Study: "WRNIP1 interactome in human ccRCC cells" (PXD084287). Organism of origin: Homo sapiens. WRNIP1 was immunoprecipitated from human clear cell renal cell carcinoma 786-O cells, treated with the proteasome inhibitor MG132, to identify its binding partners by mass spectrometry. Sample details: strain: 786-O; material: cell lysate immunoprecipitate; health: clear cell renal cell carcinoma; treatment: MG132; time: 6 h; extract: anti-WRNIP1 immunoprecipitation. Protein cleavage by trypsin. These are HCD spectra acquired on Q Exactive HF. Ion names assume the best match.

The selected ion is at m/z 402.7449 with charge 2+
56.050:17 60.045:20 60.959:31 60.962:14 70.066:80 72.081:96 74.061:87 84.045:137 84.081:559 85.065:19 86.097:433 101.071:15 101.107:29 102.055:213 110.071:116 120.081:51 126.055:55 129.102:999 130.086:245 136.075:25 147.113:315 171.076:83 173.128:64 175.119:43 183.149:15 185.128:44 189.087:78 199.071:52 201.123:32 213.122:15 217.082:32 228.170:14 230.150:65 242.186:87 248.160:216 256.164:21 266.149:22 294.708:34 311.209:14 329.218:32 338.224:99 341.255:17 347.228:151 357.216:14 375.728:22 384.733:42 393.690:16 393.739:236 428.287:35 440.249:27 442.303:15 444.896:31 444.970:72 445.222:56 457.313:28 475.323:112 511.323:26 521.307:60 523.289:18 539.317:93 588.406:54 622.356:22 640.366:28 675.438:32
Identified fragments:
immonium S 60.045
immonium V 72.081
immonium T 74.061
immonium E-H2O 84.045
immonium K-NH3 84.081
immonium L/I 86.097
immonium K 101.107
a1 102.055
y1-H2O 129.102
y1-NH3 130.086
y1 147.113
int SL-CO 173.128
a2 189.087
b2-H2O 199.071
int SL 201.123
b2 217.082
int KV 228.170
y2-H2O 230.150
int LK 242.186
y2 248.160
y5++ 294.708
y3-H2O 329.218
y6++ 338.224
int LKV 341.255
y3 347.228
p-H2O++ 393.739
int SLKV 428.287
b4-H2O 440.249
int LKVT 442.303
y4-H2O 457.313
y4 475.323
b5-H2O 539.317
y5 588.406
b6-H2O 640.366
y6 675.438
Proposed sequence: ESLKVTK - 99%
Chemical formula: C35H65N9O12 | Theoretical neutral mass: 803.4753 Da | Intensity explained: 82% | Source protein: Nuclear mitotic apparatus protein 1 (NUMA1, Q14980) | Residues: 709-715 | Observed mass: 803.475 Da | Order taken from the database: none